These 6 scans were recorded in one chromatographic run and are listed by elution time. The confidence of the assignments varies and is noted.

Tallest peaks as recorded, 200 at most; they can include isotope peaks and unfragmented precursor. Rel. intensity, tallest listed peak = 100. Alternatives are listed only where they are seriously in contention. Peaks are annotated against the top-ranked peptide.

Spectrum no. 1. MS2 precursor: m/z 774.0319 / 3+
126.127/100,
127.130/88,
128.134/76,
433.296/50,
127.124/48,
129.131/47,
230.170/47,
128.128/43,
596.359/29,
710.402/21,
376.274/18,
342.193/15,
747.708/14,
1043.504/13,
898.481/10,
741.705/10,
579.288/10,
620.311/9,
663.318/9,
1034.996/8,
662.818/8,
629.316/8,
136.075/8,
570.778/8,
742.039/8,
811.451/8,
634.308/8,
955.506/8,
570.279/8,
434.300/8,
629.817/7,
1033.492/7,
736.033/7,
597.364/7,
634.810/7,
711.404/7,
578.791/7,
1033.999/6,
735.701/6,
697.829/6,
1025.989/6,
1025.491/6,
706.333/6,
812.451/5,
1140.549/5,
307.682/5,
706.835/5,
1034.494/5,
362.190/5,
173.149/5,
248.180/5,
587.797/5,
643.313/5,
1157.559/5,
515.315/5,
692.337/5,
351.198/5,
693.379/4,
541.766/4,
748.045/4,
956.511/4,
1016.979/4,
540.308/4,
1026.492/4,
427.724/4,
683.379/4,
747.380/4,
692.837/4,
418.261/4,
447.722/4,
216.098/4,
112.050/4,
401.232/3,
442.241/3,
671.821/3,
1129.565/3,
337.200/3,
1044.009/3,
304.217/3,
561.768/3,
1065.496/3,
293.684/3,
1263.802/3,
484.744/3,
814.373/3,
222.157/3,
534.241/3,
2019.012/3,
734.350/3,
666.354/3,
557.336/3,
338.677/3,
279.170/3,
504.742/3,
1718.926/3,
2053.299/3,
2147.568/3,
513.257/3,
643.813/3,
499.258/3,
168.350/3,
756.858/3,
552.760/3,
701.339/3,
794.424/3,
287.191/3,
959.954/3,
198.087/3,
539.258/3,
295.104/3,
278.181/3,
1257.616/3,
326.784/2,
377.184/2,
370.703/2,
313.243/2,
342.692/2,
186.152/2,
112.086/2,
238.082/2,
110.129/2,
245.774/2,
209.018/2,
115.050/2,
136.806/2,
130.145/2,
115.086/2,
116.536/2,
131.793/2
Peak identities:
376.27: y1
433.30: y2
596.36: y3
710.40: y4
811.45: y5
898.48: y6
955.51: y7
287.19: b1
401.23: b2
557.34: b3
279.17: b3^2
307.68: b4^2
693.38: y4-NH3
794.42: y5-NH3
540.31: b3-NH3
683.38: b5-H3PO4
342.19: b5-H3PO4^2
370.70: b6-H3PO4^2
427.72: b8-H3PO4^2
484.74: b10-H3PO4^2
513.26: b11-H3PO4^2
541.77: b12-H3PO4^2
570.28: b13-H3PO4^2
634.31: b14-H3PO4^2
662.82: b15-H3PO4^2
706.33: b16-H3PO4^2
756.86: b17-H3PO4^2
115.05: int. GG
198.09: int. TN-H2O
216.10: int. TN
112.09: imm. R-NH3
136.08: imm. Y
230.17: tag ion
126.13: tag reporter
127.12: tag reporter
127.13: tag reporter
128.13: tag reporter
128.13: tag reporter
129.13: tag reporter
130.15: tag reporter
342.69: b5-H3PO4^2 iso1
434.30: y2 iso1
570.78: b13-H3PO4^2 iso1
597.36: y3 iso1
634.81: b14-H3PO4^2 iso1
663.32: b15-H3PO4^2 iso1
706.84: b16-H3PO4^2 iso1
711.40: y4 iso1
812.45: y5 iso1
956.51: y7 iso1
Best candidate: [+229.1629]-GNRGS[+79.9663]GGGGGGGGQGSTNYGK[+229.1629] (99%)
Modifications: a TMT 6/10/11-plex tag on the N-terminus, phosphorylation on S5 and a TMT 6/10/11-plex tag on K21; Bonds covered: 11 of 20; Order taken from the database: S5-Q14

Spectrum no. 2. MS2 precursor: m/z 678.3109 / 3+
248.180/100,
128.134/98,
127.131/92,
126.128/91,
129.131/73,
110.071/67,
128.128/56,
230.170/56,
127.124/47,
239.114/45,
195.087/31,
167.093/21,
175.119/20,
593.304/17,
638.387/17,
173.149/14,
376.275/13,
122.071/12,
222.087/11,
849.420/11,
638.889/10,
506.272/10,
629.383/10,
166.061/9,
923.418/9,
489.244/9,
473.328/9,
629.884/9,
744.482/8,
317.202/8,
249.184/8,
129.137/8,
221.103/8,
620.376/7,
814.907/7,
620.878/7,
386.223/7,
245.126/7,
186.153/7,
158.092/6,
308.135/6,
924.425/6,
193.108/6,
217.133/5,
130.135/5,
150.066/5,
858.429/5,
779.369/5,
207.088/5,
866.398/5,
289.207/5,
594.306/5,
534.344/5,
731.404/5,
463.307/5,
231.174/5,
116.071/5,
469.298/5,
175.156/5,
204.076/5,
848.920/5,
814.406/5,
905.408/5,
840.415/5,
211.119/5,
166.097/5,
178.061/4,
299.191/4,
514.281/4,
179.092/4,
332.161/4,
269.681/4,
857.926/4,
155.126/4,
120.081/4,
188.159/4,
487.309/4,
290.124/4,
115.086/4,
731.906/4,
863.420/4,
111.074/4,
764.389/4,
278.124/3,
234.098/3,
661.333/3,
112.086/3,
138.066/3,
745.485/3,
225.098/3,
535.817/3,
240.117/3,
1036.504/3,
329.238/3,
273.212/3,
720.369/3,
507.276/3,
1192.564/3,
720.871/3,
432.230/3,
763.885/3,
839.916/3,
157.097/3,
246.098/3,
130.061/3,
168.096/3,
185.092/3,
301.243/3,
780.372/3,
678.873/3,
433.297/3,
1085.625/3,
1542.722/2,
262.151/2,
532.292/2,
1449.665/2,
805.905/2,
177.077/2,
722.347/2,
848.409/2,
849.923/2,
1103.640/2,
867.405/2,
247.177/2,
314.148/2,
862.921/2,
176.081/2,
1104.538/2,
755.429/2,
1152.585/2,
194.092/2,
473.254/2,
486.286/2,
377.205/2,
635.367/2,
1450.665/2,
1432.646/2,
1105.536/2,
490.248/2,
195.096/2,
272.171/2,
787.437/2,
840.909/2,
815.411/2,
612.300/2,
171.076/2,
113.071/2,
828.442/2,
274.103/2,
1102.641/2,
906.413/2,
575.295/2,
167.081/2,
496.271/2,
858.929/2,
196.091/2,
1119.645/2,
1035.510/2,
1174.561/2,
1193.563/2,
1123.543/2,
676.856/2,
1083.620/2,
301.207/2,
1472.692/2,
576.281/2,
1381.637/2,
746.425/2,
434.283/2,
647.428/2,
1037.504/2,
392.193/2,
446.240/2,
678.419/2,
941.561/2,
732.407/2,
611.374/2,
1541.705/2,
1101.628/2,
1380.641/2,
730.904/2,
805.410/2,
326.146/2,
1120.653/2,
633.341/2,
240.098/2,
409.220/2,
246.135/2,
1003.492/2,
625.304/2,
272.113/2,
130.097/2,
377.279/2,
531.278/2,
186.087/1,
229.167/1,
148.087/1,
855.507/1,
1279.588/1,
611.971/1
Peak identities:
175.12: y1
262.15: y2
409.22: y3
506.27: y4
593.30: y5
722.35: y6
779.37: y7
866.40: y8
923.42: y9
1036.50: y10
158.09: y1-NH3
245.13: y2-NH3
392.19: y3-NH3
489.24: y4-NH3
575.30: y5-H2O
576.28: y5-NH3
905.41: y9-H2O
1192.56: y12-H3PO4
1279.59: y13-H3PO4
1380.64: y14-H3PO4
274.10: int. SGE
308.14: int. HST-H2O
314.15: int. SPF-H2O
326.15: int. HST
332.16: int. SPF
110.07: imm. H
112.09: imm. R-NH3
120.08: imm. F
230.17: tag ion
126.13: tag reporter
127.12: tag reporter
127.13: tag reporter
128.13: tag reporter
128.13: tag reporter
129.13: tag reporter
129.14: tag reporter
130.14: tag reporter
111.07: imm. H iso1
231.17: tag ion iso1
490.25: y4-NH3 iso1
507.28: y4 iso1
594.31: y5 iso1
780.37: y7 iso1
867.41: y8 iso1
906.41: y9-H2O iso1
924.43: y9 iso1
1037.50: y10 iso1
1193.56: y12-H3PO4 iso1
1381.64: y14-H3PO4 iso1
Best candidate: [+229.1629]-THSTSSS[+79.9663]LGSGESPFSR (30%) / [+229.1629]-THSTSS[+79.9663]SLGSGESPFSR (25%) / [+229.1629]-THSTS[+79.9663]SSLGSGESPFSR (10%) / [+229.1629]-THS[+79.9663]TSSSLGSGESPFSR (10%)
Too few site-determining ions to place the modification firmly.

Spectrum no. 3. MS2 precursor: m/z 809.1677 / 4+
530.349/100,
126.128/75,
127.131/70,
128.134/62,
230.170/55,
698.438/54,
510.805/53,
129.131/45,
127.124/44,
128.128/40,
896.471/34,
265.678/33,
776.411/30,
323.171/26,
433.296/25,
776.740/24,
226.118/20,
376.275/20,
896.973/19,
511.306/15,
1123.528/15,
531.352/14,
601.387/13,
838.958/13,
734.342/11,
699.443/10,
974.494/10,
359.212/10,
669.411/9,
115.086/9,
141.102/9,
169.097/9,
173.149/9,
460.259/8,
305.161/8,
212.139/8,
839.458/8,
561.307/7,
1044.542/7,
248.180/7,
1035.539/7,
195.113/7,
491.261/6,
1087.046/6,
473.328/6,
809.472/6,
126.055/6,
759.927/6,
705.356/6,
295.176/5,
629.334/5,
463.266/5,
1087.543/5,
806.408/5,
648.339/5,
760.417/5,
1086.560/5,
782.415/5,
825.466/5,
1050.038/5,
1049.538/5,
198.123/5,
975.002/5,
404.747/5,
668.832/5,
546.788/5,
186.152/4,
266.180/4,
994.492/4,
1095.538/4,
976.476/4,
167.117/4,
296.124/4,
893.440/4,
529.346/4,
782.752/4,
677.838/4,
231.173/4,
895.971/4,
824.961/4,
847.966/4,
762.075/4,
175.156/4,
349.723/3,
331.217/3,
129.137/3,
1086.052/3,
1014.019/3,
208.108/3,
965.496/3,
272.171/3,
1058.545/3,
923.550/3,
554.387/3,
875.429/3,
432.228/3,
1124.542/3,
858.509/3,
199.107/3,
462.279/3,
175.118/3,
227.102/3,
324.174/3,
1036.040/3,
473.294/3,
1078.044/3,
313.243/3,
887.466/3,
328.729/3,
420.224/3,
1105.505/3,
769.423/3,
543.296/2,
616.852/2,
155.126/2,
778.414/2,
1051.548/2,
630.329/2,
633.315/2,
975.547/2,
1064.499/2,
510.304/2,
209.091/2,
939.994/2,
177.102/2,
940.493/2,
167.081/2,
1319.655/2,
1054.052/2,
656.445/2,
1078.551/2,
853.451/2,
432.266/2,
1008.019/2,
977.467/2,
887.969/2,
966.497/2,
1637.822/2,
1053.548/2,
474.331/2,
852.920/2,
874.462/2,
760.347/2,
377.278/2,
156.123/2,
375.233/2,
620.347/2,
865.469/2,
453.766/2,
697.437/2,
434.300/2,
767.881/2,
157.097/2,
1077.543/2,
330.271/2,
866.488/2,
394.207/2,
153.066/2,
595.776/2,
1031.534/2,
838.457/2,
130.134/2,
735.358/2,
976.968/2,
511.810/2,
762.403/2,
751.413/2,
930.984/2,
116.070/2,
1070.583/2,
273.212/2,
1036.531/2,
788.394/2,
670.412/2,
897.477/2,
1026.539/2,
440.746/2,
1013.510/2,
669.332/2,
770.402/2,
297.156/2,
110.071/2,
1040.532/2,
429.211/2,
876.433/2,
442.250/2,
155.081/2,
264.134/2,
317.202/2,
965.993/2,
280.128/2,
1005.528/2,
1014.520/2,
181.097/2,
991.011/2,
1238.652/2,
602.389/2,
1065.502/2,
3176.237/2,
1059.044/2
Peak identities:
376.28: y1
433.30: y2
530.35: y3
265.68: y3^2
601.39: y4
698.44: y5
349.72: y5^2
923.55: y7
462.28: y7^2
510.81: y8^2
359.21: b1
460.26: b2
561.31: b3
648.34: b4
705.36: b5
806.41: b6
893.44: b7
994.49: b8
1123.53: b9
1319.66: b11
838.96: b12^2
895.97: b13^2
453.77: y7-NH3^2
442.25: b2-H2O
543.30: b3-H2O
630.33: b4-H2O
788.39: b6-H2O
875.43: b7-H2O
976.48: b8-H2O
887.47: b13-NH3^2
331.22: a1
432.27: a2
620.35: a4
778.41: a6
966.50: a8
1095.54: a9
141.10: int. PA-CO
155.08: int. PG
167.12: int. PP-CO
169.10: int. PA
195.11: int. PP
198.12: int. PQ-CO
199.11: int. EP-CO
209.09: int. EP-H2O
226.12: int. PQ
227.10: int. EP
297.16: int. QPA
323.17: int. PPQ
394.21: int. APPQ
420.22: int. PPQP
491.26: int. PAPPQ
554.39: int. PVK[+229.1629]
230.17: tag ion
126.13: tag reporter
127.12: tag reporter
127.13: tag reporter
128.13: tag reporter
128.13: tag reporter
129.13: tag reporter
129.14: tag reporter
130.13: tag reporter
231.17: tag ion iso1
266.18: y3^2 iso1
324.17: int. PPQ iso1
377.28: y1 iso1
434.30: y2 iso1
511.31: y8^2 iso1
511.81: y8^2 iso2
531.35: y3 iso1
602.39: y4 iso1
699.44: y5 iso1
839.46: b12^2 iso1
876.43: b7-H2O iso1
887.97: b13-NH3^2 iso1
896.47: b13^2 iso1
896.97: b13^2 iso2
897.48: b13^2 iso3
Best candidate: [+229.1629]-ETTSGTSTEPVK[+229.1629]NS[+79.9663]SPAPPQPAPGK[+229.1629] at M+1 (90%)
Modifications: a TMT 6/10/11-plex tag on the N-terminus, a TMT 6/10/11-plex tag on K12, phosphorylation on S14 and a TMT 6/10/11-plex tag on K25; Bonds covered: 19 of 24; Order taken from the database: P10-V11, S14-A17, P19-Q20

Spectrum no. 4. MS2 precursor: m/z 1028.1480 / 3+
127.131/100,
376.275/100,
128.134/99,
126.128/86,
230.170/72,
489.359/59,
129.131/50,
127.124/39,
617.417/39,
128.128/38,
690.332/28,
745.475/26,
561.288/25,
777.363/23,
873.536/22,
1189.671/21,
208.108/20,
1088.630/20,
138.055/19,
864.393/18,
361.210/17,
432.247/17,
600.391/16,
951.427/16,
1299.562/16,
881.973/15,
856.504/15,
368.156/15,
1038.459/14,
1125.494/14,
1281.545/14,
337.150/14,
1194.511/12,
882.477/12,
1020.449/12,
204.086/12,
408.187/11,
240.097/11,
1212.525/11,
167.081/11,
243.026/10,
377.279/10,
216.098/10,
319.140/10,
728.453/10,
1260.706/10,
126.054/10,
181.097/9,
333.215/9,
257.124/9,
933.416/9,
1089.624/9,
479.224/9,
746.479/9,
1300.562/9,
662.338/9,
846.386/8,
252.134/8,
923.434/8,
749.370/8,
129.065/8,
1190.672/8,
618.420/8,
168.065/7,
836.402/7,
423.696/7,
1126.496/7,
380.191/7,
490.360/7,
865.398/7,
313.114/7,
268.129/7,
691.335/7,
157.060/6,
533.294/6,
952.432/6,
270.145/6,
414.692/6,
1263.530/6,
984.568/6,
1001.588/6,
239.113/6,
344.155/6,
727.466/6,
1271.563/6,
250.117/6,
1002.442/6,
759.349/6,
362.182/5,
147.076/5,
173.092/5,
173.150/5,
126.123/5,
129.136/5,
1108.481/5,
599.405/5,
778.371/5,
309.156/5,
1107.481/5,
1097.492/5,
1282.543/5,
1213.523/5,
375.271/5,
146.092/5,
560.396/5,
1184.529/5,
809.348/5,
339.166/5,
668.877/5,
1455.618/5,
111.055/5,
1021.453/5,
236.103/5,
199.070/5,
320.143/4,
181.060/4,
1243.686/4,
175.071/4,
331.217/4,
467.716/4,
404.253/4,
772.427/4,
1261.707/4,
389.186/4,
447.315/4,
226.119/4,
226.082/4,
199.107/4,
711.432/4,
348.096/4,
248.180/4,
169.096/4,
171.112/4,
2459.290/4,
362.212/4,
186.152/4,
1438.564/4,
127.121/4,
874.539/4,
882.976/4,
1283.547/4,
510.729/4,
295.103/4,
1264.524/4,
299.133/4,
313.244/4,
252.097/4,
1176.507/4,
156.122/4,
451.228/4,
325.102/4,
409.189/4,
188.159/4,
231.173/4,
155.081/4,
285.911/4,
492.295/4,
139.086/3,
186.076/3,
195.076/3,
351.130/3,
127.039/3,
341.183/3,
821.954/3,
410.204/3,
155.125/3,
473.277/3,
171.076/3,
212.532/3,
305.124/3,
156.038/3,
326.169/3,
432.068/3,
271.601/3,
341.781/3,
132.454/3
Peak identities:
376.28: y1
489.36: y2
617.42: y3
745.48: y4
873.54: y5
1001.59: y6
1088.63: y7
1189.67: y8
1260.71: y9
361.21: b1
432.25: b2
561.29: b3
690.33: b4
777.36: b5
864.39: b6
951.43: b7
1038.46: b8
1125.49: b9
1212.53: b10
1299.56: b11
599.41: y3-H2O
600.39: y3-NH3
727.47: y4-H2O
728.45: y4-NH3
856.50: y5-NH3
984.57: y6-NH3
1243.69: y9-NH3
759.35: b5-H2O
846.39: b6-H2O
933.42: b7-H2O
1020.45: b8-H2O
1107.48: b9-H2O
1194.51: b10-H2O
1281.55: b11-H2O
1455.62: b13-H3PO4
333.22: a1
404.25: a2
533.29: a3
662.34: a4
749.37: a5
836.40: a6
923.43: a7
1097.49: a9
1184.53: a10
1271.56: a11
147.08: int. SS-CO
155.08: int. TA-H2O
157.06: int. SS-H2O
171.11: int. PT-CO
173.09: int. TA
175.07: int. SS
181.10: int. PT-H2O
199.11: int. PT
216.10: int. SQ
252.13: int. PTA-H2O
257.12: int. QQ
270.15: int. PTA
341.18: int. PTAA
344.16: int. SQQ
230.17: tag ion
126.12: tag reporter
126.13: tag reporter
127.12: tag reporter
127.12: tag reporter
127.13: tag reporter
128.13: tag reporter
128.13: tag reporter
129.13: tag reporter
129.14: tag reporter
231.17: tag ion iso1
362.21: b1 iso1
377.28: y1 iso1
490.36: y2 iso1
618.42: y3 iso1
691.34: b4 iso1
746.48: y4 iso1
778.37: b5 iso1
865.40: b6 iso1
874.54: y5 iso1
952.43: b7 iso1
1021.45: b8-H2O iso1
1089.62: y7 iso1
1108.48: b9-H2O iso1
1126.50: b9 iso1
1190.67: y8 iso1
1213.52: b10 iso1
1261.71: y9 iso1
1282.54: b11-H2O iso1
1283.55: b11-H2O iso2
1300.56: b11 iso1
Best candidate: [+229.1629]-MAEESSSSSSSSS[+79.9663]PTAATSQQQQLK[+229.1629] (75%) / [+229.1629]-MAEESSSSSSSS[+79.9663]SPTAATSQQQQLK[+229.1629] (10%) / [+229.1629]-MAEESSSSSSSSSPT[+79.9663]AATSQQQQLK[+229.1629] (10%)
Too few site-determining ions to place the modification firmly.

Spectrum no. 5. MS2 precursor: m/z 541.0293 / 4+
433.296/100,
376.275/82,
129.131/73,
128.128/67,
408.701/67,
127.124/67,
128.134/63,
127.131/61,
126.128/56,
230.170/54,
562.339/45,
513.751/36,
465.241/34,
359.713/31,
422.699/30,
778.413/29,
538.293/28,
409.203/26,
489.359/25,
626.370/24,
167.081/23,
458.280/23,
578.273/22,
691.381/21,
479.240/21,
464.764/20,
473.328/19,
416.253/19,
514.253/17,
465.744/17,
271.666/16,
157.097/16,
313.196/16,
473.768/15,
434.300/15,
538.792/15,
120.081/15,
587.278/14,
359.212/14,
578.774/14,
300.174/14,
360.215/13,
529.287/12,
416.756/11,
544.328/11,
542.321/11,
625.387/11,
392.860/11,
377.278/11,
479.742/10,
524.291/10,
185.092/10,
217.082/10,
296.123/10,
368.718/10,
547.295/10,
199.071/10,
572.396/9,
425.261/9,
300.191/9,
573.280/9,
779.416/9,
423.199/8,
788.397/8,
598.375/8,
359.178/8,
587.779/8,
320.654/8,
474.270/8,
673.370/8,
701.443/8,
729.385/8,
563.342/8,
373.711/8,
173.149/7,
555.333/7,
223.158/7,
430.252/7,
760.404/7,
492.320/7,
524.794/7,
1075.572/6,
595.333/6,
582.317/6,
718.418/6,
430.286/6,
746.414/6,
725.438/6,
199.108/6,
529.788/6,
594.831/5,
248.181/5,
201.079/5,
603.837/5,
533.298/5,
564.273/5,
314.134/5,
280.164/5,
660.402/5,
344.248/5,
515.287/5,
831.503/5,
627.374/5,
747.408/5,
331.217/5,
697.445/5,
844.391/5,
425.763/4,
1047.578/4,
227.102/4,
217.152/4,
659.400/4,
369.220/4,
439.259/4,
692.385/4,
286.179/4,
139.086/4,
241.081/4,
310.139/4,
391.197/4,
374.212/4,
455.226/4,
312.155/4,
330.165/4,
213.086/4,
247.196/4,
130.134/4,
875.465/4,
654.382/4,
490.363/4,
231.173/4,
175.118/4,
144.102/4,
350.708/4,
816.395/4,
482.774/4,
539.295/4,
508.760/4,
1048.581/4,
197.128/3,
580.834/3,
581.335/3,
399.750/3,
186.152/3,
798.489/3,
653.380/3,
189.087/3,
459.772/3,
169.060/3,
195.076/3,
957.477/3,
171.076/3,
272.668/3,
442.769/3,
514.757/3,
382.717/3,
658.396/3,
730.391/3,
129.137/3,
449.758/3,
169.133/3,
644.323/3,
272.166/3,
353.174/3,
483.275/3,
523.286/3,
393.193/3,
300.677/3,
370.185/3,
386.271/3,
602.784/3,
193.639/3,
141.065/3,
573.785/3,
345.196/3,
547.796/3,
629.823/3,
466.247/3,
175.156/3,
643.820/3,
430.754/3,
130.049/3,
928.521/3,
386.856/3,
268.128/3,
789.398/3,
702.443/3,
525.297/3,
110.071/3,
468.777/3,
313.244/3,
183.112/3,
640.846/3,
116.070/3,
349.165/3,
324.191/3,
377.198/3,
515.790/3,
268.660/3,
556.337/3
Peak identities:
376.28: y1
433.30: y2
217.15: y2^2
562.34: y3
691.38: y4
778.41: y5
875.47: y6
386.27: b1
193.64: b1^2
320.65: b3^2
349.17: b4^2
844.39: b5
422.70: b5^2
957.48: b6
479.24: b6^2
587.28: b8^2
643.82: b9^2
544.33: y3-H2O
673.37: y4-H2O
760.40: y5-H2O
271.67: b3-H3PO4^2
300.17: b4-H3PO4^2
746.41: b5-H3PO4
373.71: b5-H3PO4^2
430.25: b6-H3PO4^2
473.77: b7-H3PO4^2
513.75: b7-H2O^2
1075.57: b8-H3PO4
538.29: b8-H3PO4^2
578.27: b8-H2O^2
594.83: b9-H3PO4^2
816.40: a5
157.10: int. PS-CO
167.08: int. PS-H2O
185.09: int. PS
189.09: int. SE-CO
199.07: int. SE-H2O
217.08: int. SE
296.12: int. PSE-H2O
312.16: int. ISE-H2O
314.13: int. PSE
330.17: int. ISE
120.08: imm. F
230.17: tag ion
126.13: tag reporter
127.12: tag reporter
127.13: tag reporter
128.13: tag reporter
128.13: tag reporter
129.13: tag reporter
129.14: tag reporter
130.13: tag reporter
231.17: tag ion iso1
272.17: b3-H3PO4^2 iso1
300.68: b4-H3PO4^2 iso1
374.21: b5-H3PO4^2 iso1
377.28: y1 iso1
423.20: b5^2 iso1
430.75: b6-H3PO4^2 iso1
434.30: y2 iso1
474.27: b7-H3PO4^2 iso1
479.74: b6^2 iso1
514.25: b7-H2O^2 iso1
514.76: b7-H2O^2 iso2
538.79: b8-H3PO4^2 iso1
539.30: b8-H3PO4^2 iso2
563.34: y3 iso1
578.77: b8-H2O^2 iso1
587.78: b8^2 iso1
595.33: b9-H3PO4^2 iso1
644.32: b9^2 iso1
692.39: y4 iso1
779.42: y5 iso1
Best candidate: [+229.1629]-RSS[+79.9663]GFISELPSEEGK[+229.1629] (70%) / [+229.1629]-RS[+79.9663]SGFISELPSEEGK[+229.1629] (25%)
Too few site-determining ions to place the modification firmly.

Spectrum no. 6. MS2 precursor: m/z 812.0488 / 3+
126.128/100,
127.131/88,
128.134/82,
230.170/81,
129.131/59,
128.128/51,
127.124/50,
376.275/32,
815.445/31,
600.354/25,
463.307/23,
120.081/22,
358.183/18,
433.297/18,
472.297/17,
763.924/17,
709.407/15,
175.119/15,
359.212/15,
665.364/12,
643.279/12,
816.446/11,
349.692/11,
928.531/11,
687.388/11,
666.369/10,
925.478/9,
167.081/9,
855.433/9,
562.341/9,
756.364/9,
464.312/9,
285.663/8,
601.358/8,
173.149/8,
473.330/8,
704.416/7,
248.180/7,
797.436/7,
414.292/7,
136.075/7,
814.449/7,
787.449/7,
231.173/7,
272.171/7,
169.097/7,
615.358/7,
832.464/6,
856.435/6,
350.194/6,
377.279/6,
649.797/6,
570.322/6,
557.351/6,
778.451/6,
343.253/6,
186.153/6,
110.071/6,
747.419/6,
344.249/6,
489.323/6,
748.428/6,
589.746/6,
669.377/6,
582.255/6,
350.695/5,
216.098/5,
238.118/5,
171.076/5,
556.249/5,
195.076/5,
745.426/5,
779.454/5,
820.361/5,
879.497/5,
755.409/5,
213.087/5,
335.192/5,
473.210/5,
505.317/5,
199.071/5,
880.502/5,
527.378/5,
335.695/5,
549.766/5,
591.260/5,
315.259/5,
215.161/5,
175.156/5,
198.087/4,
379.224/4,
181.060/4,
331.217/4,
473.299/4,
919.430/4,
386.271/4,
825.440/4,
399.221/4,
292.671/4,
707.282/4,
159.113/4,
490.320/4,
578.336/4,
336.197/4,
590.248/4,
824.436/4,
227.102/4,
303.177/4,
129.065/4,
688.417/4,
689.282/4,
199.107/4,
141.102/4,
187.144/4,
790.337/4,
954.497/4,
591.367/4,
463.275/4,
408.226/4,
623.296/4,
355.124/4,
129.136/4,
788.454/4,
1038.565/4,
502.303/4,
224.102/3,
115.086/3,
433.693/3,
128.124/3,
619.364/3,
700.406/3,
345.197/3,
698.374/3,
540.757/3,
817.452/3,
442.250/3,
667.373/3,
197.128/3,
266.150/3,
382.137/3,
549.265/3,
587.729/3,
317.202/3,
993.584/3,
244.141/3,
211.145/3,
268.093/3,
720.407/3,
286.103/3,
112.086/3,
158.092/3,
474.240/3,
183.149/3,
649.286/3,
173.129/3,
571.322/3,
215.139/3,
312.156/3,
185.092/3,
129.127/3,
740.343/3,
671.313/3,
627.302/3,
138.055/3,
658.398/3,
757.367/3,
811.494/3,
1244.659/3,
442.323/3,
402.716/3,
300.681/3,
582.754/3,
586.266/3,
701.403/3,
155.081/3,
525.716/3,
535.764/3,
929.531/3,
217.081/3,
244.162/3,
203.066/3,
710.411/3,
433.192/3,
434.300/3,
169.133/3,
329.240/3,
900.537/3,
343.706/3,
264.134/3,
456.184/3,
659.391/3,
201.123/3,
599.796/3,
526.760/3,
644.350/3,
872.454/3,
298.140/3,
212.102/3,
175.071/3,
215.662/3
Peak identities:
175.12: y1
359.21: b1
472.30: b2
600.35: b3
687.39: b4
815.45: b5
928.53: b6
158.09: y1-NH3
244.14: y2-H3PO4
358.18: y3-H3PO4
473.21: y4-H3PO4
707.28: y6-H3PO4
820.36: y7-H3PO4
919.43: y8-H3PO4
669.38: b4-H2O
797.44: b5-H2O
331.22: a1
659.39: a4
787.45: a5
900.54: a6
112.09: imm. R-NH3
230.17: tag ion
126.13: tag reporter
127.12: tag reporter
127.13: tag reporter
128.12: tag reporter
128.13: tag reporter
128.13: tag reporter
129.13: tag reporter
129.13: tag reporter
129.14: tag reporter
231.17: tag ion iso1
473.30: b2 iso1
601.36: b3 iso1
788.45: a5 iso1
816.45: b5 iso1
817.45: b5 iso2
929.53: b6 iso1
Best candidate: [+229.1629]-ELQSQISDTSVVLSM[+15.9949]DNS[+79.9663]R (98%)
Modifications: a TMT 6/10/11-plex tag on the N-terminus, oxidation on M15 and phosphorylation on S18; Bonds covered: 7 of 18; Order taken from the database: S7-S18

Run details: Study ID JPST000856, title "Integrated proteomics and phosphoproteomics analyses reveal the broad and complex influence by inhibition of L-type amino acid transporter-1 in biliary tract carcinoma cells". Sample origin: Homo sapiens. The sample: strain: HuCCT1; material: biliary tract cancer cells; extract: IMAC phosphopeptide enrichment. For digestion, trypsin was used. Instrument | Q Exactive.